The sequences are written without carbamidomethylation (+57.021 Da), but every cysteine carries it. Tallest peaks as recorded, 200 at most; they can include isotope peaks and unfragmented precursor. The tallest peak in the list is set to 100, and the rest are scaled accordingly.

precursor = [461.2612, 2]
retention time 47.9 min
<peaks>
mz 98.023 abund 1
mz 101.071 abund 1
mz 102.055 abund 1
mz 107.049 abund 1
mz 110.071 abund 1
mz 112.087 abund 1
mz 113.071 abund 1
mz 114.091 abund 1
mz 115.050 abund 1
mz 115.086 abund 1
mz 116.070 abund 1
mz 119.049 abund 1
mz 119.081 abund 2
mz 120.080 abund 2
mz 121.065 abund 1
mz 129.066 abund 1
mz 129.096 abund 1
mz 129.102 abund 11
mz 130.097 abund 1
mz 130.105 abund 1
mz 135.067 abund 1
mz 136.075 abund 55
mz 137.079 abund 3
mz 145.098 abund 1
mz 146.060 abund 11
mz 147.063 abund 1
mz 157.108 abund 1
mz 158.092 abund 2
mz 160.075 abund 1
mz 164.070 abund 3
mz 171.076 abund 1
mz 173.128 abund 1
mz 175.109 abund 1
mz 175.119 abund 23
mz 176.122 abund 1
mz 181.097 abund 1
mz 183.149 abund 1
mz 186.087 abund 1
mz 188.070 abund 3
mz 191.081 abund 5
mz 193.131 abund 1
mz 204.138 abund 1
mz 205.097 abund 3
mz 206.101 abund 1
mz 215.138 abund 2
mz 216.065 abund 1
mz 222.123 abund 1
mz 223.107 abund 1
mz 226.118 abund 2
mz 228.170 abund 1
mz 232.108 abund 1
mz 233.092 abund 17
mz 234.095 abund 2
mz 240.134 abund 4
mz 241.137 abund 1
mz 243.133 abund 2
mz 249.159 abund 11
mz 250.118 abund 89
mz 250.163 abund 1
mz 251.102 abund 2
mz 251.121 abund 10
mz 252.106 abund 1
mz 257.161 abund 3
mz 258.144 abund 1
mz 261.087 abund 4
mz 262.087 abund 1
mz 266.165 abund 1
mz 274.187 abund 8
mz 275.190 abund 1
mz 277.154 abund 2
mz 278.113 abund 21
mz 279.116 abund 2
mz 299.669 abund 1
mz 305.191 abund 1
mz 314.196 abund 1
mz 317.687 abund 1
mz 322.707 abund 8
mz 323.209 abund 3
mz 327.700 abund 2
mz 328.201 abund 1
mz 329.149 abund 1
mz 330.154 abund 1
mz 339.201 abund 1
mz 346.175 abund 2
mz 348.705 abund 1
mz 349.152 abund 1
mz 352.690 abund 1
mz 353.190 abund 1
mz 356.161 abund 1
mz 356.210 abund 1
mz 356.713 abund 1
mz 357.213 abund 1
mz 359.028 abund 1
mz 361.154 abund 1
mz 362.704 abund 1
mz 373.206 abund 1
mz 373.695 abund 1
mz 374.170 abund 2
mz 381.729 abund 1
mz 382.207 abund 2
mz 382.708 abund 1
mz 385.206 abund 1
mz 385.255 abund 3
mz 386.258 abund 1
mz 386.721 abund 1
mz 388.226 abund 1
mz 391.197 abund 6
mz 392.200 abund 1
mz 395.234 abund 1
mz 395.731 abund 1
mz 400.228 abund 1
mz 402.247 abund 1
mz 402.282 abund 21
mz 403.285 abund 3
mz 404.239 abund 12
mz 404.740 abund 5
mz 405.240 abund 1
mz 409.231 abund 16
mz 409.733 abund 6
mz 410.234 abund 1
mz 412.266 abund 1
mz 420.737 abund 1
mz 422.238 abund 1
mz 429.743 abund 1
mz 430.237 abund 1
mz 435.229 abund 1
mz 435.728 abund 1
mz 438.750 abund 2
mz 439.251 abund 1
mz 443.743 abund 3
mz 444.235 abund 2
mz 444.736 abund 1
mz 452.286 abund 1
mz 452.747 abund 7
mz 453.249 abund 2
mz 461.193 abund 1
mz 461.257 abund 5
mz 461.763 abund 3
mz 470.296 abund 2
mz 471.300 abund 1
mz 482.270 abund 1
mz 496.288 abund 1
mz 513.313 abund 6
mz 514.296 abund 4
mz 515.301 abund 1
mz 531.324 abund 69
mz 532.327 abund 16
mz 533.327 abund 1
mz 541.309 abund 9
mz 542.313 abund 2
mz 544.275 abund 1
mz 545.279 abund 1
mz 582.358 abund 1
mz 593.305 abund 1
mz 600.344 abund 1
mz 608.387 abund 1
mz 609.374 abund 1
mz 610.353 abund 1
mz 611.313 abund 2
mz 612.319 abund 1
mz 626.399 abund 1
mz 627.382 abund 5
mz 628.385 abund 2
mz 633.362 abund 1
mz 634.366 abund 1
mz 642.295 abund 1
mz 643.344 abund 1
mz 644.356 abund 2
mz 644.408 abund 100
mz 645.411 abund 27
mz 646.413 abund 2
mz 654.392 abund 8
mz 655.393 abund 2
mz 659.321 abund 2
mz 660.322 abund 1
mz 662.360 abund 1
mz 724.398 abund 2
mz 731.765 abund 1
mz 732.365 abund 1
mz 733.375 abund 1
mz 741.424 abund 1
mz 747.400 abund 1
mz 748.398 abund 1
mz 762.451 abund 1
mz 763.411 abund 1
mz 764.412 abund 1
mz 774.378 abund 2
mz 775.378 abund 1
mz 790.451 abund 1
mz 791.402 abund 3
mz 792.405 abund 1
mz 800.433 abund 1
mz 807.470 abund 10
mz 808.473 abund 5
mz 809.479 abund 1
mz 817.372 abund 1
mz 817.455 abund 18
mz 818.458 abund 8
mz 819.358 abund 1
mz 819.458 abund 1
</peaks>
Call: NYIEKVR (prob. 98%)
PTMs: none | Elemental formula: C41H68N12O12 | Calculated mass: 920.5080 Da | Precursor mass error: -0.1 ppm | Backbone bonds with an ion: 6 of 6
Fragment assignments: 644.408 is y5; 250.118 is a2; 531.324 is y4; 136.075 is imm(Y); 645.411 is y5 13C; 175.119 is y1; 278.113 is b2; 402.282 is y3; 532.327 is y4 13C; 404.239 is y6^2; 249.159 is int. YI-CO; 807.470 is y6; 251.121 is a2 13C; 274.187 is y2; 322.707 is y5^2; 452.747 is precursor-NH3^2; 391.197 is b3; 513.313 is y4-H2O; 461.257 is precursor^2; 404.740 is y6^2 13C; 627.382 is y5-NH3; 808.473 is y6 13C; 240.134 is int. EK-H2O; 261.087 is b2-NH3; 514.296 is y4-NH3; 257.161 is y2-NH3; 137.079 is imm(Y) 13C; 461.763 is precursor^2 13C; 403.285 is y3 13C; 323.209 is y5^2 13C; 385.255 is y3-NH3; 277.154 is int. YI; 279.116 is b2 13C; 215.138 is int. IE-CO; 243.133 is int. IE; 470.296 is int. IEKV; 374.170 is b3-NH3; 646.413 is y5 13C2; 158.092 is y1-NH3; 453.249 is precursor-NH3^2 13C; 628.385 is y5-NH3 13C; 102.055 is imm(E); 112.087 is imm(R-NH3); 357.213 is int. EKV; 258.144 is int. EK; 250.163 is int. YI-CO 13C; 392.200 is b3 13C; 626.399 is y5-H2O; 515.301 is y4-NH3 13C; 176.122 is y1 13C; 275.190 is y2 13C; 533.327 is y4 13C2; 790.451 is y6-NH3; 471.300 is int. IEKV 13C; 262.087 is b2-NH3 13C; 386.258 is y3-NH3 13C; 747.400 is b6; 314.196 is y5-NH3^2; 339.201 is int. EKV-H2O; 809.479 is y6 13C2; 266.165 is y4^2; 157.108 is y1-H2O; 395.234 is y6-H2O^2; 405.240 is y6^2 13C2; 241.137 is int. EK-H2O 13C; 228.170 is int. KV

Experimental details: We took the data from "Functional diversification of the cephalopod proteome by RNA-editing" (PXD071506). Organisms in this study: Homo sapiens and Doryteuthis pealeii. The digestion used trypsin. Fragment spectra were generated by HCD and measured on Orbitrap Exploris 480.